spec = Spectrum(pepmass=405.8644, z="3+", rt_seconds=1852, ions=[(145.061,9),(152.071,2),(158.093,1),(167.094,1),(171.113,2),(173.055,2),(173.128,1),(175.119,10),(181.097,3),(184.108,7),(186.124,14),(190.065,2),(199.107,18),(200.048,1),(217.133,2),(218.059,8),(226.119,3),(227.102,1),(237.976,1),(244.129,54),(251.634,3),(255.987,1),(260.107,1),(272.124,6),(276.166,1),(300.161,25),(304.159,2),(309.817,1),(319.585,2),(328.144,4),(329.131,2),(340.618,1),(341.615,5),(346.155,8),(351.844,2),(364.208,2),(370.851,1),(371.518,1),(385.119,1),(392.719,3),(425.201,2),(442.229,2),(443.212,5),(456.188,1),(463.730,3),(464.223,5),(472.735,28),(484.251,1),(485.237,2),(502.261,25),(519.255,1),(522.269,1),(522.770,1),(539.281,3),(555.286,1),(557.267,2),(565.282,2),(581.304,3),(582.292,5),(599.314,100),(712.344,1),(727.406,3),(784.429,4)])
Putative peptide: (cam)-DVC(cam)GKPPTER
How sure: likely
Other candidates: D(cam)VC(cam)GKPPTER, long shot
The doubt is over which residue is modified.
Observed mass: 1214.571 Da
Matched peaks, assuming the first: 145.06 -> a1; 158.09 -> y1-NH3; 171.11 -> internal PT-CO; 173.06 -> b1; 175.12 -> y1; 181.10 -> internal PT-H2O; 186.12 -> internal GK; 190.07 -> internal C(cam)G-CO; 199.11 -> internal PT; 218.06 -> internal C(cam)G; 244.13 -> a2; 251.63 -> y4 2+; 260.11 -> internal VC(cam); 272.12 -> b2; 300.16 -> y5 2+; 304.16 -> y2; 346.16 -> internal C(cam)GK; 364.21 -> y6 2+; 392.72 -> y7 2+; 425.20 -> internal PPTE; 463.73 -> y8-H2O 2+; 464.22 -> y8-NH3 2+; 472.74 -> y8 2+; 484.25 -> y4-H2O; 485.24 -> y4-NH3; 502.26 -> y4; 522.27 -> y9 2+; 522.77 -> y9 2+ iso1; 581.30 -> y5-H2O; 582.29 -> y5-NH3; 599.31 -> y5; 727.41 -> y6; 784.43 -> y7

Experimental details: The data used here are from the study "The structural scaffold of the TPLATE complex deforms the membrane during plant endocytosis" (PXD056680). The sample material stems from Arabidopsis thaliana. The study determines the structure and flexibility of the plant TPLATE endocytic complex by integrative structural approaches including crosslinking mass spectrometry. Digestion was done with trypsin.